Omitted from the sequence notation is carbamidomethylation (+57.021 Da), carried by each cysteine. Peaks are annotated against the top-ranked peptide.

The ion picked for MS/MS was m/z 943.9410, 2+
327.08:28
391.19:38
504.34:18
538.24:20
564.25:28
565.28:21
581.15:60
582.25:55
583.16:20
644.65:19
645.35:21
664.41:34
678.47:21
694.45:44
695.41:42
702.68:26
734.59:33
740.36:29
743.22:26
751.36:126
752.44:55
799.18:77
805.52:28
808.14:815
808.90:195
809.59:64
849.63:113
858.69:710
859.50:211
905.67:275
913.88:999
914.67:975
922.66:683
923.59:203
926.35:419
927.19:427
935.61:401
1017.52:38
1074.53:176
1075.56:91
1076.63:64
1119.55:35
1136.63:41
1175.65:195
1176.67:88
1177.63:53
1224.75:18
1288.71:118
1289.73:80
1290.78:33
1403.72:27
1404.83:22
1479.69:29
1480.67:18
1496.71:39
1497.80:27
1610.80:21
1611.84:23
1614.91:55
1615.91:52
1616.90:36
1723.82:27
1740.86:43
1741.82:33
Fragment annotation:
- 391.19: y3 +MLK
- 504.34: y4 +I
- 664.41: y5 +C
- 751.36: y6 +S
- 1017.52: y8 +EH
- 1074.53: y9 +G
- 1175.65: y10 +T
- 1288.71: y11 +L
- 1403.72: y12 +D
- 1614.91: y14 +PN
- 808.14: y14++
- 858.69: y15++ +T
- 1136.63: b10
- 1496.71: b13 +SCI
- 1740.86: b15 +ML
- 849.63: y15-H2O++
- 581.15: b5-H2O
- 694.45: b6-H2O
- 1119.55: b10-NH3
- 1479.69: b13-NH3
- 1610.80: b14-NH3
- 1723.82: b15-NH3
- 752.44: y6 iso1
- 1075.56: y9 iso1
- 1176.67: y10 iso1
- 1289.73: y11 iso1
- 1404.83: y12 iso1
- 1480.67: b13-NH3 iso1
- 1497.80: b13 iso1
- 1611.84: b14-NH3 iso1
- 1615.91: y14 iso1
- 1741.82: b15 iso1
Proposed peptide: [+43.0058]-QTPNDLTGEHSCIMLK - 0.60 or something else - 0.40
Measured neutral mass: 1885.867 Da

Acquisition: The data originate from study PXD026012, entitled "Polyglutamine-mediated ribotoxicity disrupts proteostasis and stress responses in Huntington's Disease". The study's record names Homo sapiens and Mus musculus. Conditions of this sample: method: CID, ion trap MS/MS peak list (MaxQuant). Proteins were cut into peptides with trypsin. Fragments were measured at unit resolution, so match them within 0.5 m/z.